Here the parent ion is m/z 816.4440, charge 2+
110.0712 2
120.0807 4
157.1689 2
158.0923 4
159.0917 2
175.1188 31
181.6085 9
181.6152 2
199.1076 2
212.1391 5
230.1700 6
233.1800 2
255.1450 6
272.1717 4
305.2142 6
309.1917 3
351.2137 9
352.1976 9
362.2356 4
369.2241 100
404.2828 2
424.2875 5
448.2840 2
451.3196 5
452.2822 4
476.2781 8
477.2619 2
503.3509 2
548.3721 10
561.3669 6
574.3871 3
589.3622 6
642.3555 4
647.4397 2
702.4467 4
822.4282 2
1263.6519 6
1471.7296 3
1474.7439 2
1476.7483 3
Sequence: [+304.2071]-GNIIDLSMDPPR 99%
PTMs: a TMTpro tag on the N-terminus | Theoretical neutral mass: 1630.8673 Da | From protein: Negative elongation factor E (NELFE, P18615) | Residues: 284-295
Peak annotations: 369.22: y3, 175.12: y1, 352.20: y3-17, 351.21: y3-18, 476.28: b2, 589.36: b3, 255.15: y2-17, 1263.65: b9, 305.21: cleaved tag, 561.37: a3, 272.17: y2, 702.45: b4, 158.09: y1-17, 362.24: b1, 448.28: a2

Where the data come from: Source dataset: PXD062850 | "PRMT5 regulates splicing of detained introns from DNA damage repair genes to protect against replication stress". The sample was sourced from Homo sapiens. Sample details: material: Merkel cell carcinoma cells. Peptides were produced with trypsin as the protease. Which instrument and fragmentation? Orbitrap Eclipse and HCD.